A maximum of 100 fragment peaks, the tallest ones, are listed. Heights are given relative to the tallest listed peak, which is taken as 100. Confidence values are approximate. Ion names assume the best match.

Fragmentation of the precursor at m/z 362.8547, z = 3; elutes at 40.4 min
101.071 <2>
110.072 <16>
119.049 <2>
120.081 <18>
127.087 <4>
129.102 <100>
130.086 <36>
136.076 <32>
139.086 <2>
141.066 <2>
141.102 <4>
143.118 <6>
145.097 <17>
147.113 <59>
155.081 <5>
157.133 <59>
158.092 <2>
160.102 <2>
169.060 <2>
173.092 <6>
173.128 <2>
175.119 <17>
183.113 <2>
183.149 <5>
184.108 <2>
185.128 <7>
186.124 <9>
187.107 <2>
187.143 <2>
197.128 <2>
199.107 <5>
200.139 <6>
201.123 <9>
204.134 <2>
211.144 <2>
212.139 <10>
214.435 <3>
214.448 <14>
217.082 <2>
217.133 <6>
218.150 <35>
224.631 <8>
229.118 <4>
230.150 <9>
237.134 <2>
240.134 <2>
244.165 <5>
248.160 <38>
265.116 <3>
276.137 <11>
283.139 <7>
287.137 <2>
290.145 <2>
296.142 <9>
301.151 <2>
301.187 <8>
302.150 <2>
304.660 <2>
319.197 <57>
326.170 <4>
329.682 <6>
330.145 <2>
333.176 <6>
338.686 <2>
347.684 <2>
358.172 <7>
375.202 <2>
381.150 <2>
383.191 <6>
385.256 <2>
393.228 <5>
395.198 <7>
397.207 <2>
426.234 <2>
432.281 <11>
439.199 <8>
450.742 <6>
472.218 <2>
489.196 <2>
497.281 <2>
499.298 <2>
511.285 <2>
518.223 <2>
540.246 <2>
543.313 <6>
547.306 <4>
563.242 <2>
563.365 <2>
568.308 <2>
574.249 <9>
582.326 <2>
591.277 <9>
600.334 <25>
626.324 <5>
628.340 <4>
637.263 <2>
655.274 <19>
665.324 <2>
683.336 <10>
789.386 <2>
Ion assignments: 147.113: y(1) | 248.160: y(2) | 319.197: y(3) | 160.102: y(3) 2+ | 432.281: y(4) | 547.306: y(5) | 276.137: b(2) | 439.199: b(3) | 540.246: b(4) | 655.274: b(5) | 129.102: y(1)-H2O | 130.086: y(1)-NH3 | 230.150: y(2)-H2O | 301.187: y(3)-H2O | 397.207: y(7)-H2O 2+ | 212.139: b(2)-CH4SO | 375.202: b(3)-CH4SO | 591.277: b(5)-CH4SO | 637.263: b(5)-H2O | 136.076: imm(Y)
Top hit: M(+15.99)KYTDIATK
Conf.: 99%
Formula: C47H79N11O16S | Theoretical neutral mass: 1085.5427 Da | Matched intensity: 47% | Backbone bonds with an ion: 7 of 8 | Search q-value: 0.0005

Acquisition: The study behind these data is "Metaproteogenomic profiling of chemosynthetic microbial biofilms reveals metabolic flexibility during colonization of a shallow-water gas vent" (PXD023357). Recorded for this sample: organism: microbial mat metagenome (Epsilon- and Gammaproteobacteria); material: filamentous microbial biofilm; setting: shallow-water marine gas vent, about 3 m depth; extract: total protein, Laemmli buffer and urea, in-gel trypsin digest; method: label-free nanoLC-MS/MS, C18, Q Exactive HF, data-dependent acquisition. Protein cleavage by trypsin.